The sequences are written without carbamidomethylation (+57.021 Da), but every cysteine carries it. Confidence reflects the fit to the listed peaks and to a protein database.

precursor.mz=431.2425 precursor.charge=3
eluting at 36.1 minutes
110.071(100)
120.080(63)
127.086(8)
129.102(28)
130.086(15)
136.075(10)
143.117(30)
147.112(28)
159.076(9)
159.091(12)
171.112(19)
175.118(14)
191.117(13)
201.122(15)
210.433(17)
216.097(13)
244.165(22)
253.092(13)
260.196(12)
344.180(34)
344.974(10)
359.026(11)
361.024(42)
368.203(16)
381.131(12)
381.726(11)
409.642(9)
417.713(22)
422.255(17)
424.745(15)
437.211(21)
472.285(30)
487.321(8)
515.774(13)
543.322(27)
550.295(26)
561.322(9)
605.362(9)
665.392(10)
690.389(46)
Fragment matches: y1 +K at 147.112; y2 +P at 244.165; y5 +FLT at 605.362; b2 +HN(deam) at 253.092; b4 +IA at 437.211; b5 +L at 550.295; b6++ +H at 344.180; b7++ +F at 417.713; y1-H2O at 129.102; y1-NH3 at 130.086; b9-H2O++ at 515.774; H immonium at 110.071; F immonium at 120.080
ID: HN(deam)IALHFLTPK
Confidence: 0.98
Precursor mass error: -2.2 ppm | Intensity explained: 47% | Cleavages seen: 7 of 10 | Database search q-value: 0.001 | Source protein: thiopurine S-methyltransferase (LOC116308911, A0A6P8J5A9) | Protein positions: 234-244 | Order not fixed by the main ion series: H1-N2, I3-A4, L8-T9

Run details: The specimen is from Actinia fragacea. The protease here was trypsin. Recorded with HCD fragmentation (instrument: Q Exactive HF).